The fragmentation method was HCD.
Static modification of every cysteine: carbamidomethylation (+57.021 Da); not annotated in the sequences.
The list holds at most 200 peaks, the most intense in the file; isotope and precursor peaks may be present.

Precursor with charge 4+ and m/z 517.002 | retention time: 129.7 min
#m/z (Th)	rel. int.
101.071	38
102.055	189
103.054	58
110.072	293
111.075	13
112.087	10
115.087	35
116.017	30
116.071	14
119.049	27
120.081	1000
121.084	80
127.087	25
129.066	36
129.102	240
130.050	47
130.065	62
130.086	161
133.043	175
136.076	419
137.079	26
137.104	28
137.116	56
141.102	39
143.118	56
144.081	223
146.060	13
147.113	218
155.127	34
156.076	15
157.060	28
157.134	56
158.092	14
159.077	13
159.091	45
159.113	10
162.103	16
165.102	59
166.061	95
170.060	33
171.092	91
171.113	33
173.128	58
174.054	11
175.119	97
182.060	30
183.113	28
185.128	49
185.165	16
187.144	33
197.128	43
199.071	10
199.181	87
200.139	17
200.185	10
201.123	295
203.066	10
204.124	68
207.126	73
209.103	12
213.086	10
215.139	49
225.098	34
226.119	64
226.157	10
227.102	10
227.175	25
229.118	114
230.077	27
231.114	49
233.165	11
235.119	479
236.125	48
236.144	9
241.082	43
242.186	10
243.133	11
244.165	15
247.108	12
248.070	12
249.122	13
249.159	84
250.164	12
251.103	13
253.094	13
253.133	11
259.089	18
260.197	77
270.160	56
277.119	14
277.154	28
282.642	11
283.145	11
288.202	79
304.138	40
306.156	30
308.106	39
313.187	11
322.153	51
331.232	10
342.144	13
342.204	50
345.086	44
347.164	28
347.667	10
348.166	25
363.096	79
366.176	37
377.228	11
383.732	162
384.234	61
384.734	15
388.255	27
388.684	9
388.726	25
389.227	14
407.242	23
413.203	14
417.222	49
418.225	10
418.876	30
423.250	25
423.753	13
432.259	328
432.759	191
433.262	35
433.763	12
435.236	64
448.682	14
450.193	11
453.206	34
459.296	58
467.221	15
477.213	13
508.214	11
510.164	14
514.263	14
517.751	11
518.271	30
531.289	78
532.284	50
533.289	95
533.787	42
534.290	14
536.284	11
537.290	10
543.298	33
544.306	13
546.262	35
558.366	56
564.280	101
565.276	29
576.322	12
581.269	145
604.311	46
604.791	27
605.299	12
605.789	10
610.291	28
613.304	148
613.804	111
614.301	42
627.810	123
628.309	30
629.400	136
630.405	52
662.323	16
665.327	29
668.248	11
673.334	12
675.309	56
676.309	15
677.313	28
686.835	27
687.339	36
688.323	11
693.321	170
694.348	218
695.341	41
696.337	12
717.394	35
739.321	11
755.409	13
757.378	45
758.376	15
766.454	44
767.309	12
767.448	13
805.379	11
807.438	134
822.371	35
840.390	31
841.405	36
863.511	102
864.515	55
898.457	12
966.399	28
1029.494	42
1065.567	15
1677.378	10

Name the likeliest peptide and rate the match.
PHSLEEFCSDPHAVAGALK - very strong

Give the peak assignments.
int AG-CO at 101.071, immonium E at 102.055, immonium H at 110.072, immonium H 13C at 111.075, immonium F at 120.081, immonium F 13C at 121.084, int AG at 129.066, y1-H2O at 129.102, y1-NH3 at 130.086, immonium C(cam) at 133.043, int AV-CO at 143.118, y1 at 147.113, int AL-CO at 157.134, int AV at 171.113, int SL-CO at 173.128, int SL-H2O at 183.113, int AL at 185.128, int SL at 201.123, int SD at 203.066, a2 at 207.126, int HA at 209.103, int DP at 213.086, int LE-CO at 215.139, int HS at 225.098, b2 at 235.119, b2 13C at 236.125, y2-H2O at 242.186, int LE at 243.133, int CS at 248.070, int EF-CO at 249.122, y2 at 260.197, int EF at 277.119, b5 2+ at 282.642, b3-H2O at 304.138, int PHA at 306.156, int FC at 308.106, int AGAL at 313.187, b3 at 322.153, y3 at 331.232, int CSD-H2O at 345.086, b6 2+ at 347.164, b6 2+ 13C at 347.667, int CSD at 363.096, y8 2+ at 383.732, y8 2+ 13C at 384.234, y8 2+ 13C2 at 384.734, y4 at 388.255, a4 at 407.242, b4-H2O at 417.222, b4-H2O 13C at 418.225, y9 2+ at 432.259, y9 2+ 13C at 432.759, y9 2+ 13C2 at 433.262, y9 2+ 13C3 at 433.763, b4 at 435.236, y5 at 459.296, int FCSD at 510.164, y11 2+ at 533.289, y11 2+ 13C at 533.787, y11 2+ 13C2 at 534.290, a5 at 536.284, b5-H2O at 546.262, y6 at 558.366, b5 at 564.280, y12-NH3 2+ at 604.791, y12 2+ at 613.304, y12 2+ 13C at 613.804, y12 2+ 13C2 at 614.301, y7 at 629.400, y7 13C at 630.405, a6 at 665.327, b6-H2O at 675.309, b6-H2O 13C at 676.309, y13 2+ at 686.835, y13 2+ 13C at 687.339, b6 at 693.321, y8 at 766.454, b7-H2O at 822.371, b7 at 840.390, y9 at 863.511, y9 13C at 864.515, y11 at 1065.567